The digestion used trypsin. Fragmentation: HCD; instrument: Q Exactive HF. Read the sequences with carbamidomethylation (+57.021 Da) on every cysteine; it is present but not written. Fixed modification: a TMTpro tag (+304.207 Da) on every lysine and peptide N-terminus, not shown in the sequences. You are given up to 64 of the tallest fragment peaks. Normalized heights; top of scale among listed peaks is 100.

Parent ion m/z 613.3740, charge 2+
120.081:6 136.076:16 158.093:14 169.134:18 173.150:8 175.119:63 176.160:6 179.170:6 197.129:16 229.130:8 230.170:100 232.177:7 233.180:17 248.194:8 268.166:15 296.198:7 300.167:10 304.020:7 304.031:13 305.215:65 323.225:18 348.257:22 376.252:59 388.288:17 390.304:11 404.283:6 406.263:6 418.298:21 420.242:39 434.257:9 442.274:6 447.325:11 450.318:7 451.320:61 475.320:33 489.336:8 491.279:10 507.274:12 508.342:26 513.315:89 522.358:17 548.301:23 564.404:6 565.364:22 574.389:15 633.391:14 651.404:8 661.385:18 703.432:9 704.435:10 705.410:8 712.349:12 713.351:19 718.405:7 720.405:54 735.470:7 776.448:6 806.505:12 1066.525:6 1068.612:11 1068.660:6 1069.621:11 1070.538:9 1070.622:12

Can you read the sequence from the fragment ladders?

A neutral mass of 1224.733 Da follows from the precursor at m/z 613.3740 with charge 2+.

y series, reading in from the C-terminus, initial value water plus a proton (19.018):
y1 451.320: +432.302 = K(+304.21)
y2 508.342: +57.022 = G
y3 565.364: +57.022 = G
y5 735.470: +170.106 = perhaps A + V, or G + L/I (order unknown)
y6 806.505: +71.035 = A
From the final y ion to the whole peptide (MH+): 419.24 = D with the terminal +304.21

For the b series, read from the N-terminus and start from a proton (1.007):
b1 420.242: +419.235 = D with the terminal +304.21
b2 491.279: +71.037 = A
b3 548.301: +57.022 = G
b4 661.385: +113.084 = L/I
b5 718.405: +57.020 = G
Remainder from the last b ion to MH+ minus water: 489.33 = perhaps G + K(+304.21) (order unknown)

Match: DAGLGGK, calculated mass 1224.732 Da. The mass differences alone cannot distinguish L from I.

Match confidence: 99%
Fragment assignments: {"305.215": "cleaved tag", "420.242": "b1", "451.320": "y1", "491.279": "b2", "508.342": "y2", "548.301": "b3", "565.364": "y3", "633.391": "a4", "661.385": "b4", "718.405": "b5", "735.470": "y5", "806.505": "y6"}